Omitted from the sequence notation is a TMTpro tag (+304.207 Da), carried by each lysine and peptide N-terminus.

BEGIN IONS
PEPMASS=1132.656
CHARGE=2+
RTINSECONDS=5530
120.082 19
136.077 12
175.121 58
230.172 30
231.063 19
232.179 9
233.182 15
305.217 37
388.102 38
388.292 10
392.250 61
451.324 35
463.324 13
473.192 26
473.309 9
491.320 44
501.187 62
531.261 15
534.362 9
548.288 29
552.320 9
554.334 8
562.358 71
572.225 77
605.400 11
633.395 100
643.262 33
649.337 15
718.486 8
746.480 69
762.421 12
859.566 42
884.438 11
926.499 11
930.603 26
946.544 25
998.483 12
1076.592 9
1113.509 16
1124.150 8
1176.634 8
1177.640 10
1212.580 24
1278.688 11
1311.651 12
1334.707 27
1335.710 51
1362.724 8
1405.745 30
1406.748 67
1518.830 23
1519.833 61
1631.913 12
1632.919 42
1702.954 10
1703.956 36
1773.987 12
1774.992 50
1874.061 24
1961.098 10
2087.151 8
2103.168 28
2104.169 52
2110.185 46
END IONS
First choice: SVAALLAGTTEAILTPFER
Conf.: 0.99
Not ruled out: none
Modified residues: only the fixed ones
Molecular formula: C96[13C]7H171N23[15N]2O31
Calculated mass: 2263.2748 Da
Bonds covered: 13 of 18
Protein: Mitochondrial nicotinamide adenine dinucleotide transporter SLC25A51 (Slc25a51, Q5HZI9)
Position in protein: 123-141
Protein's organism: Mus musculus
Measured neutral mass: 2263.297 Da
Order not shown by the fragments: G8-T9, T10-E11, A12-I13, P16-E18
Identified fragments: 120.082 [imm F] | 175.121 [y1] | 305.217 [tag ion] | 392.250 [b1] | 463.324 [a2] | 473.309 [b2-H2O] | 491.320 [b2] | 531.261 [y4-NH3] | 534.362 [a3] | 548.288 [y4] | 562.358 [b3] | 605.400 [a4] | 633.395 [b4] | 649.337 [y5] | 718.486 [a5] | 746.480 [b5] | 762.421 [y6] | 859.566 [b6] | 930.603 [b7] | 946.544 [y8] | 1124.150 [p-NH3^2] | 1176.634 [y10] | 1177.640 [y10 isotope] | 1334.707 [y12] | 1405.745 [y13] | 1518.830 [y14] | 1631.913 [y15] | 1702.954 [y16] | 1773.987 [y17]

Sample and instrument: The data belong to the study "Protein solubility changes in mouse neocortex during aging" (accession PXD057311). The material is from Mus musculus. Sample conditions: run type: fraction series; material: neocortex; fraction: basic pH fraction 42. Peptides were generated by digestion with trypsin. Instrument and fragmentation method: Orbitrap Exploris 480, HCD.